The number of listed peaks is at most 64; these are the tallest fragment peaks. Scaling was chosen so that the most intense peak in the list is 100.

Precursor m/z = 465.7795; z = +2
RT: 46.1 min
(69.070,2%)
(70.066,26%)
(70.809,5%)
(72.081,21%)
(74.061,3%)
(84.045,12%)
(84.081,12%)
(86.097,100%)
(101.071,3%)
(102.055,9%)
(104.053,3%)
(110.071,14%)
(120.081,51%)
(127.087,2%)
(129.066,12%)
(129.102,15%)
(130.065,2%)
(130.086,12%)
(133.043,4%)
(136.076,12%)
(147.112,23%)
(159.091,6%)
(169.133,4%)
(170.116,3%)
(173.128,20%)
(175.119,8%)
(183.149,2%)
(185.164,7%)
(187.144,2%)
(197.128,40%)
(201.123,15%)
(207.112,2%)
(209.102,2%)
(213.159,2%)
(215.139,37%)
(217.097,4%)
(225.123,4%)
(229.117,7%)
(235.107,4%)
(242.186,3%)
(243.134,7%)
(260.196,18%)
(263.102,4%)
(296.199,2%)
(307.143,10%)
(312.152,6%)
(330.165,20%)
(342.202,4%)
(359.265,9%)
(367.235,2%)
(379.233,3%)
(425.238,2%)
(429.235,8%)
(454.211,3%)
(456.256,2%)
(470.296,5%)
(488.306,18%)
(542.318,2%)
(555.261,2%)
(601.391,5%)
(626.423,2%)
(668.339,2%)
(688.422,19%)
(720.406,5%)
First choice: EISLEVLK (confident, 99%)
Mods: none
Chemical formula: C42H75N9O14
Monoisotopic mass: 929.5433 Da
Error: +1.2 ppm
Explained intensity: 62%
Backbone bonds with an ion: 6 of 7
Fragment assignments: 72.081 is imm V | 84.045 is imm E-H2O | 84.081 is imm K-NH3 | 86.097 is imm L/I | 102.055 is a1+ | 129.102 is y1-H2O+ | 130.086 is y1-NH3+ | 147.112 is y1+ | 173.128 is int(IS-CO) | 185.164 is int(VL-CO) | 201.123 is int(IS) | 213.159 is int(VL) | 215.139 is a2+ | 225.123 is b2-H2O+ | 229.117 is int(EV) | 242.186 is y2-H2O+ | 243.134 is b2+ | 260.196 is y2+ | 312.152 is b3-H2O+ | 330.165 is b3+ | 342.202 is int(LEV) | 359.265 is y3+ | 425.238 is b4-H2O+ | 429.235 is int(SLEV) | 470.296 is y4-H2O+ | 488.306 is y4+ | 601.391 is y5+ | 688.422 is y6+

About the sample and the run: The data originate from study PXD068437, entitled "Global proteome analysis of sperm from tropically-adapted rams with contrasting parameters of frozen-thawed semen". This sample is of Ovis aries origin. Recorded for this sample: strain: hair sheep. The protease used was trypsin. MS instrument: Q Exactive Plus.